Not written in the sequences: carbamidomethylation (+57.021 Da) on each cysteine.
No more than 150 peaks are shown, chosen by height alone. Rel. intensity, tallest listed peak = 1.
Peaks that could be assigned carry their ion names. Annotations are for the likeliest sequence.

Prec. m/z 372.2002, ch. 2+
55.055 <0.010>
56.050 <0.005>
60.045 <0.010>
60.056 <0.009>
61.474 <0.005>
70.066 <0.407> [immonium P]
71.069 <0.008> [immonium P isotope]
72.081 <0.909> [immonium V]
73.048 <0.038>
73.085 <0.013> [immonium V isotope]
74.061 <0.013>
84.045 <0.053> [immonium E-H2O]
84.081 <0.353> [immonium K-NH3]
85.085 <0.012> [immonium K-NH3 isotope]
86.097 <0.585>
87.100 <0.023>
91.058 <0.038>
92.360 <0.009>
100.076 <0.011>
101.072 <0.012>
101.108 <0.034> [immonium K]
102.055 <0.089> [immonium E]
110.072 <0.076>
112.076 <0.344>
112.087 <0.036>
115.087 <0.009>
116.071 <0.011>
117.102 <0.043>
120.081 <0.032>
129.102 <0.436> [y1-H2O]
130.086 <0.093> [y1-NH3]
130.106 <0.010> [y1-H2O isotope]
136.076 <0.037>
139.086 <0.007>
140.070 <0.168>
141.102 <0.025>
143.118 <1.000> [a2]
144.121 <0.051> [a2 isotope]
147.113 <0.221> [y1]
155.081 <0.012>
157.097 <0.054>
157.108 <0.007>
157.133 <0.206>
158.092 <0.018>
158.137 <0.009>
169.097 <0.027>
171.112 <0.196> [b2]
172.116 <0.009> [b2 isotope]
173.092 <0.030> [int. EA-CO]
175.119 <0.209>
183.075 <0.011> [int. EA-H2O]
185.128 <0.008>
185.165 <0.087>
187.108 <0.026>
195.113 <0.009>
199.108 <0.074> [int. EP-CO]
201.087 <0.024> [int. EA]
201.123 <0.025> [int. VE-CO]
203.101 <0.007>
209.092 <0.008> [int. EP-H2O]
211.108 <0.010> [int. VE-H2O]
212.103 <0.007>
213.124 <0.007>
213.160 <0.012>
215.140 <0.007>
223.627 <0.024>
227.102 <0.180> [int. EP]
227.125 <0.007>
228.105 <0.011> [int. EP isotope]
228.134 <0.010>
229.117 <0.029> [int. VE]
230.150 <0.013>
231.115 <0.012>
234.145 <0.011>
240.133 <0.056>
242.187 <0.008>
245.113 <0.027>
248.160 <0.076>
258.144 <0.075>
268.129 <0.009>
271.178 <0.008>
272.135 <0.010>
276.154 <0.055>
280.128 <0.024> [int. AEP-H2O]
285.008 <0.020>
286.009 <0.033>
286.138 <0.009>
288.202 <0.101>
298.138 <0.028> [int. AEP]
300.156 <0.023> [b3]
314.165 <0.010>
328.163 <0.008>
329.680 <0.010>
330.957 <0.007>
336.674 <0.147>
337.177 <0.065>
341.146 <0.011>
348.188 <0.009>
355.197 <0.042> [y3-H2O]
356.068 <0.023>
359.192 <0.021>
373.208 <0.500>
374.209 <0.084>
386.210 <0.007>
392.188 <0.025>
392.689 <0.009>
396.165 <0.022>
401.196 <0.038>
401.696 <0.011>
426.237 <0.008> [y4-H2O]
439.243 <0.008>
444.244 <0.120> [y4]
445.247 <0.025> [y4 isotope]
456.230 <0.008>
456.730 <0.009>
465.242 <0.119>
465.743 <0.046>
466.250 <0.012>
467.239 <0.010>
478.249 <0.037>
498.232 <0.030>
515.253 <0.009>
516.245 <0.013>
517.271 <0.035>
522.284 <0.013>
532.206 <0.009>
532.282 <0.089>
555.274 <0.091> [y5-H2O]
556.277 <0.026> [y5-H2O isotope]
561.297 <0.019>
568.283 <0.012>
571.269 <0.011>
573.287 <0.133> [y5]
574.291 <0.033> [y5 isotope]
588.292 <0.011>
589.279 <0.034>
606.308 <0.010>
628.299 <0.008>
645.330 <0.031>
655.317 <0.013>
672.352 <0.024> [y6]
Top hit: AVEAEPK
Reliability: more likely than not, 65%
Other contenders: AVEAPEK [less likely, 15%]
Neutral mass: 742.386 Da

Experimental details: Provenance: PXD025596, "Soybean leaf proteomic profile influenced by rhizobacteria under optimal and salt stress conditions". Sample origin: Glycine max. Soybean seeds were inoculated with the rhizobacteria Rhizobium sp. SL42, Hydrogenophaga sp. SL48, or both, with or without Bradyrhizobium japonicum, and grown under optimal or 150 mM NaCl conditions. Leaf proteomes were compared between inoculated and control plants to study growth promotion and salt stress responses. Proteins were subjected to digestion with trypsin. MS used: Q Exactive HF.